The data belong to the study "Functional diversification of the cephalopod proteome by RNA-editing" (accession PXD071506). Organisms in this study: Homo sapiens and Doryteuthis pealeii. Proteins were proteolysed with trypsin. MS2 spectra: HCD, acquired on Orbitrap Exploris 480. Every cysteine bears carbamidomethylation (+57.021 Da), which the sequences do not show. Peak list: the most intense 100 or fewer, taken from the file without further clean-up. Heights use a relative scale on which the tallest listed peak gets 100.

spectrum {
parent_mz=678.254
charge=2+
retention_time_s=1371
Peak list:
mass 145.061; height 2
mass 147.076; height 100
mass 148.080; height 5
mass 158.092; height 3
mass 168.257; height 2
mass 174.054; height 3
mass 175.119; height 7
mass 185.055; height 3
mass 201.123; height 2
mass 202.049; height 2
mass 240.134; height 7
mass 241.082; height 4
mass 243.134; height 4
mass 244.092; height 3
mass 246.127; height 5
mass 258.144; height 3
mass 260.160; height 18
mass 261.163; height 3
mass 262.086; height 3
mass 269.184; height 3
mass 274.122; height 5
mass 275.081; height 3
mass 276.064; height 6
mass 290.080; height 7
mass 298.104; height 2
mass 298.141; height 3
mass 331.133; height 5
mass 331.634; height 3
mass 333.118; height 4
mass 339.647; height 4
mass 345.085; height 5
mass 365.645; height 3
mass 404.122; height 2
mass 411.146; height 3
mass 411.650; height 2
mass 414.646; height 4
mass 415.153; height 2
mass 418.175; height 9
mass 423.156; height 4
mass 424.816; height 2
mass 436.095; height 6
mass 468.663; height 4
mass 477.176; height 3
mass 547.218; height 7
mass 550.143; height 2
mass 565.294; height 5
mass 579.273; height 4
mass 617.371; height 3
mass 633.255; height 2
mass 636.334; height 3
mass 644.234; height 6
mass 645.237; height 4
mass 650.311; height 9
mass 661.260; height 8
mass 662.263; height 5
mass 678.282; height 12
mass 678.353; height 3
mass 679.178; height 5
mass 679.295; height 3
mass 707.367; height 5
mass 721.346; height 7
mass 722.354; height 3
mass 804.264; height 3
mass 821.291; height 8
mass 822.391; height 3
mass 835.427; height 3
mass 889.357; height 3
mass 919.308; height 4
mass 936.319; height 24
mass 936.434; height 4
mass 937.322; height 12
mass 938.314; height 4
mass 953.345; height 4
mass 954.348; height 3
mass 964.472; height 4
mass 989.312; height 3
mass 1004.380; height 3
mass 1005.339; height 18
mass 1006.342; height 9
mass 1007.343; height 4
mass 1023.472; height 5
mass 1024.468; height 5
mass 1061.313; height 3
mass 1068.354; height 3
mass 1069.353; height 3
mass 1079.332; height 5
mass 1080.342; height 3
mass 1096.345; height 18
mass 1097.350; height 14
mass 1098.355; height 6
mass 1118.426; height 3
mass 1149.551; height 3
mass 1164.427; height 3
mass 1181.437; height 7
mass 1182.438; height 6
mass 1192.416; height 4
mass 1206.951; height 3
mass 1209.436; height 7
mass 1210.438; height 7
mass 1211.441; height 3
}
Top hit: KECENCDCLQ
Probability: 99%
Other contenders: nothing close
PTMs: only the fixed ones | Calculated monoisotopic mass: 1354.4952 Da | Cleavages seen: 8 of 9 | Measured neutral mass: 1354.493 Da | Peptide ends: one end was not made by the enzyme | Order taken from the database: K1-E2
Peak assignments:
y1+	147.076
y1+ 13C	148.080
b2-H2O+	240.134
y2-NH3+	243.134
internal-EN	244.092
internal-CL-CO	246.127
b2+	258.144
y2+	260.160
y2+ 13C	261.163
internal-EC-CO	262.086
internal-CL	274.122
internal-NC	275.081
internal-CD	276.064
internal-EC	290.080
b5++	331.133
b5++ 13C	331.634
internal-CEN	404.122
b6++	411.146
b6++ 13C	411.650
b3+	418.175
internal-CDC	436.095
b7++	468.663
b4+	547.218
b5-NH3+	644.234
b5-NH3+ 13C	645.237
b5+	661.260
b5+ 13C	662.263
b6-NH3+	804.264
b6+	821.291
b7+	936.319
b7+ 13C	937.322
a8+	1068.354
a8+ 13C	1069.353
b8-NH3+	1079.332
b8-NH3+ 13C	1080.342
b8+	1096.345
b8+ 13C	1097.350
b8+ 13C2	1098.355
a9+	1181.437
a9+ 13C	1182.438
b9-NH3+	1192.416
b9+	1209.436
b9+ 13C	1210.438
b9+ 13C2	1211.441